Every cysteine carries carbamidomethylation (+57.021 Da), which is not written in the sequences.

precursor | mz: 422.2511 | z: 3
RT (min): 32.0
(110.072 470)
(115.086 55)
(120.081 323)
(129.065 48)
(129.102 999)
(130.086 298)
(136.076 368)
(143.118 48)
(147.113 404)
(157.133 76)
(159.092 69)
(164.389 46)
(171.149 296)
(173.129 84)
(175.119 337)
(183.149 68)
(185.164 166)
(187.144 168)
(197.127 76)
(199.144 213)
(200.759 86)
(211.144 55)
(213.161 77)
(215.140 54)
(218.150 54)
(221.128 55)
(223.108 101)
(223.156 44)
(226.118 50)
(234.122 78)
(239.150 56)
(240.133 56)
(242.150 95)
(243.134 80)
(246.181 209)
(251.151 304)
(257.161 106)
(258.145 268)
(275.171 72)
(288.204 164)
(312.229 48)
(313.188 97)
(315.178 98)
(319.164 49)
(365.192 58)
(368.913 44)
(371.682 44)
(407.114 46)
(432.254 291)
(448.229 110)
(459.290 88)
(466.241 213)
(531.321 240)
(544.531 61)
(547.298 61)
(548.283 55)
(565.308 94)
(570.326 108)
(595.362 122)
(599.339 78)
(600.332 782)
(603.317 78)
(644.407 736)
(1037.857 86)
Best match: IHNTVLQAIQK [0.99]
Modifications: none
Chemical formula: C56H97N17O16
Monoisotopic mass: 1263.7299 Da
Bond coverage: 7 of 10
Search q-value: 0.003
Protein match: Reticulon-like protein (102656074, A0A7M7LMQ9)
Protein positions: 306-316
Neutral mass: 1263.731 Da
Assignments:
ion	m/z
imm. H	110.072
y1-H2O	129.102
y1-NH3	130.086
y1	147.113
a2	223.156
b2	251.151
y2-H2O	257.161
y2-NH3	258.145
y2	275.171
internal LQA	313.188
b3	365.192
b4-H2O	448.229
y4	459.290
b4	466.241
b5-H2O	547.298
b5-NH3	548.283
b5	565.308
y5-NH3	570.326

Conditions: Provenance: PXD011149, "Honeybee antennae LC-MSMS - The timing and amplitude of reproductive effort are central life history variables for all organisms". The sample is from Apis mellifera. Digest: trypsin. The instrument in this experiment was Q Exactive.